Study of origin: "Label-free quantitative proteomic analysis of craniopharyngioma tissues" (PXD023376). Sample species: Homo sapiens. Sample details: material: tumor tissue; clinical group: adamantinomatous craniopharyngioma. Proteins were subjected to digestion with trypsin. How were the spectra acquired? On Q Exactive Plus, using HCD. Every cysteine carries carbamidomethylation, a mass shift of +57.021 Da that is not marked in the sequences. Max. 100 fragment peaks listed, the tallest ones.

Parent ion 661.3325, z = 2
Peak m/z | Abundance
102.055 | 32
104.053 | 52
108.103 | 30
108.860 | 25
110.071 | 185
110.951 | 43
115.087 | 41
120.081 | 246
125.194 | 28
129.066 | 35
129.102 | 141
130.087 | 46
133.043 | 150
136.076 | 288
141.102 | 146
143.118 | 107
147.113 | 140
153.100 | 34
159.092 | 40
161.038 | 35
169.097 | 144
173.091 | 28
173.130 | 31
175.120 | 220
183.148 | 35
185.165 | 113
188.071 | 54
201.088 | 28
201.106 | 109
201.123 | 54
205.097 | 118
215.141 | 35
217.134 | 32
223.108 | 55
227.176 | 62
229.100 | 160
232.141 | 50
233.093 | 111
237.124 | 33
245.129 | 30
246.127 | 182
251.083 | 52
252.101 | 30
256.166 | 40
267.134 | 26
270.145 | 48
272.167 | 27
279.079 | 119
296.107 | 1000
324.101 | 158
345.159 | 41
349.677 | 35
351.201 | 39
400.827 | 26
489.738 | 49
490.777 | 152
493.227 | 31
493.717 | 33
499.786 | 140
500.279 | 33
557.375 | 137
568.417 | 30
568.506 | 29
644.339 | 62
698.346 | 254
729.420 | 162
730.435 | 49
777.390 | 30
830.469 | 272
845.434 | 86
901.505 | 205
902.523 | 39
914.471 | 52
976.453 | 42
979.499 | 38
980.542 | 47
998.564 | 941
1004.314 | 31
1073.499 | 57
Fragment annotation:
mz,ion
133.043,a1
136.076,imm Y
141.102,int(PA-CO)
169.097,int(PA)
173.091,int(AT)
175.120,y1
227.176,int(LL)
232.141,y2
270.145,int(PAT)
296.107,a2
324.101,b2
490.777,y10-H2O++
499.786,y10++
557.375,y5
729.420,y7
830.469,y8
901.505,y9
980.542,y10-H2O
998.564,y10
Possible identities:
1) CYPATGDLLVGR | 99%
Intensity explained: 53%
Bonds covered: 7 of 11
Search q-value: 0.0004
Protein match: Laminin subunit beta-2 (LAMB2, P55268)
Taxon: Homo sapiens
Precursor neutral mass: 1320.650 Da
Specificity: one end was not made by the enzyme
Residues whose order the peaks leave open: C1-Y2, G6-D7, L8-V10